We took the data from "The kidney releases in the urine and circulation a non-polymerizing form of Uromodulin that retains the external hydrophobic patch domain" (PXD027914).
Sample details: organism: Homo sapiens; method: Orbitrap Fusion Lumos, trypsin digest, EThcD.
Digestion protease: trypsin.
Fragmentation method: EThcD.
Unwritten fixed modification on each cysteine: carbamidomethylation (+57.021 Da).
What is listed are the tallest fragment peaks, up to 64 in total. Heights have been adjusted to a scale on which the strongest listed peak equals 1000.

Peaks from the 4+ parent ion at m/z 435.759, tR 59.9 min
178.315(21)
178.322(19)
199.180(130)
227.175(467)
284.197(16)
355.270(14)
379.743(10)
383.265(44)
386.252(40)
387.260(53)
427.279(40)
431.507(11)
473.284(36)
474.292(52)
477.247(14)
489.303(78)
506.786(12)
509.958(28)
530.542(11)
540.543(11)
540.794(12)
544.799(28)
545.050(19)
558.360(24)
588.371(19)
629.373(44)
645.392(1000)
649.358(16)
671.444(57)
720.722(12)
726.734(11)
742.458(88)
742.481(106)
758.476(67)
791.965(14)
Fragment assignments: y14^3+ 509.96, z10^2+ 506.79, z12^2+ 649.36, c15^2+ 791.97, precursor-NH3^4+ 431.51
First choice: VLTLRENLAALKGDAR 0.90
Modified residues: none; Formula: C75H134N24O23; Bond coverage: 4 of 15; Order not shown by the fragments: V1-L2, T3-L4, R5-E6, N7-A15